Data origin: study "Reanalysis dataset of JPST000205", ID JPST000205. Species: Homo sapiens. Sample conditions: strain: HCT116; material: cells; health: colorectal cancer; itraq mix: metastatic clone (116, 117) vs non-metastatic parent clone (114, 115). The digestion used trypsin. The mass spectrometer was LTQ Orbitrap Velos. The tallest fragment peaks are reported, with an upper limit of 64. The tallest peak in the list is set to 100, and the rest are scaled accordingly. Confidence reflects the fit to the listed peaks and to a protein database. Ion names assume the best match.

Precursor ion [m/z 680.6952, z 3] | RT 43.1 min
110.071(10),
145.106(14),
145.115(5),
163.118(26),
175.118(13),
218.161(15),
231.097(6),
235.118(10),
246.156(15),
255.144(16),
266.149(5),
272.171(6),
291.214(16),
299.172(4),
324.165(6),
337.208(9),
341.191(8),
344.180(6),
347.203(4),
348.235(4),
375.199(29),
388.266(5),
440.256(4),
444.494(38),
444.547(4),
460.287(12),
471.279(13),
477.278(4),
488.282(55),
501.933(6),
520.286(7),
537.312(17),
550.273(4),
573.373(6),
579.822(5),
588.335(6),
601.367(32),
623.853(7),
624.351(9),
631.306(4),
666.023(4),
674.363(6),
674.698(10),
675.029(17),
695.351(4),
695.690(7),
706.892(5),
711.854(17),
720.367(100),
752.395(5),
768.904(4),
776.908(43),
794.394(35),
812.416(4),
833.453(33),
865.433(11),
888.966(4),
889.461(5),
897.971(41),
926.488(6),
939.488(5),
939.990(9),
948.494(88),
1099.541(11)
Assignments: 110.071 (imm. H); 145.106 (tag ion); 175.118 (y1); 218.161 (a1); 235.118 (internal PH); 246.156 (b1); 255.144 (y2-17); 266.149 (internal PPA); 272.171 (y2); 341.191 (internal PSR); 347.203 (a2); 375.199 (b2); 440.256 (y4); 460.287 (a3); 471.279 (b7^2); 488.282 (b3); 520.286 (y5-17); 537.312 (y5); 550.273 (y10^2); 573.373 (a4); 579.822 (b9-17^2); 588.335 (b9^2); 601.367 (b4); 623.853 (b10^2); 624.351 (b10^2 iso1); 674.698 (p-18^3); 675.029 (p-17^3); 711.854 (y13-17^2); 720.367 (y13^2); 752.395 (b12^2); 776.908 (y14^2); 794.394 (y7); 833.453 (y15^2); 865.433 (y8); 888.966 (y16-18^2); 889.461 (y16-17^2); 897.971 (y16^2); 1099.541 (y10)
Proposed peptides:
* [iTRAQ4plex]-TELLPSRPHAPC[Carbamidomethyl]PPAPR | 0.99
Formula: C87[13C]3H146N27[15N]O24S
Mass error: -10.7 ppm
Cleavages seen: 11 of 16
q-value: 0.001
Protein: AT-rich interactive domain-containing protein 1A (ARID1A, O14497)
Position in protein: 1863-1879